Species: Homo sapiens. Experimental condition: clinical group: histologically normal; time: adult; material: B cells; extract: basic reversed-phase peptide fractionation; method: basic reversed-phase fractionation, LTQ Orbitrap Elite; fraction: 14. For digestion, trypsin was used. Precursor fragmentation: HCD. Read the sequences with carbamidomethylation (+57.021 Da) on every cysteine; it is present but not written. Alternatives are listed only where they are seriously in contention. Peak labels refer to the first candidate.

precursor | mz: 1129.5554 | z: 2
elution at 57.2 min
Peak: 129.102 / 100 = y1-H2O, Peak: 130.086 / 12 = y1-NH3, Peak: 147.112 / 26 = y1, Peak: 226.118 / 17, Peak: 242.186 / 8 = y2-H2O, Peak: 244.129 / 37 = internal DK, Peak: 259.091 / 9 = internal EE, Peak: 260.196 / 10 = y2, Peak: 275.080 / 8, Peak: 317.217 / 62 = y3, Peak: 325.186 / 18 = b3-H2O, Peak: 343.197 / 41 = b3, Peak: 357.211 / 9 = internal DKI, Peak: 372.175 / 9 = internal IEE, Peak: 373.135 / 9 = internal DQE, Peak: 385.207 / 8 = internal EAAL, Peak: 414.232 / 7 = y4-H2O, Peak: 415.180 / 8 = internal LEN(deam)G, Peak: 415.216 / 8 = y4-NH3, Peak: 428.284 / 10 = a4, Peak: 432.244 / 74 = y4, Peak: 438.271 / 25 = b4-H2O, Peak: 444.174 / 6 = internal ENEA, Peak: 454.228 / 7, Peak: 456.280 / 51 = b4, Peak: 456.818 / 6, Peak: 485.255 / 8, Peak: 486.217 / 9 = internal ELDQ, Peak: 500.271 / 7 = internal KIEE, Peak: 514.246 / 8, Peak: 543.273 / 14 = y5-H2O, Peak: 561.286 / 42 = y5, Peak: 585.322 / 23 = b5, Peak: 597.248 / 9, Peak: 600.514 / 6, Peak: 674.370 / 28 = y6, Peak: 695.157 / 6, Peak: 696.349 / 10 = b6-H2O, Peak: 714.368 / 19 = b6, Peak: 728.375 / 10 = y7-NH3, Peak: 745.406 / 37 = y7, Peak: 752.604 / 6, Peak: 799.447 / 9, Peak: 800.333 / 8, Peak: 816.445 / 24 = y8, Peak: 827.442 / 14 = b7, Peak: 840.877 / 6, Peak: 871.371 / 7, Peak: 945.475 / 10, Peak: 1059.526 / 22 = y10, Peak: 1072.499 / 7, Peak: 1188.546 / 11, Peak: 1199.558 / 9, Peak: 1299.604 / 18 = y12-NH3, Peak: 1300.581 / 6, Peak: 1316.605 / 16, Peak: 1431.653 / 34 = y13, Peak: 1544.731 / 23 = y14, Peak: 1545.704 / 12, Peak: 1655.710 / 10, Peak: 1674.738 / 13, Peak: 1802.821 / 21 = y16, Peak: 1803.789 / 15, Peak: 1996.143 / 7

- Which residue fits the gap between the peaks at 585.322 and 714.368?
  The distance between the peaks is 129.046, which fits the residue mass of glutamate (E), 129.043.

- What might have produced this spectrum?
  VDKIEELDQENEAALEN(deam)GIK
Confidence: 0.99
Also possible: none

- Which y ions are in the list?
  y1, y2, y3, y4, y5, y6, y7, y8, y10, y13, y14 and y16.

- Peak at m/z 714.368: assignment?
  The m/z 714.368 peak is b6, meaning the first 6 residues (VDKIEE), charge 1+.

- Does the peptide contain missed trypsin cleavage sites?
  1 skipped, after K3.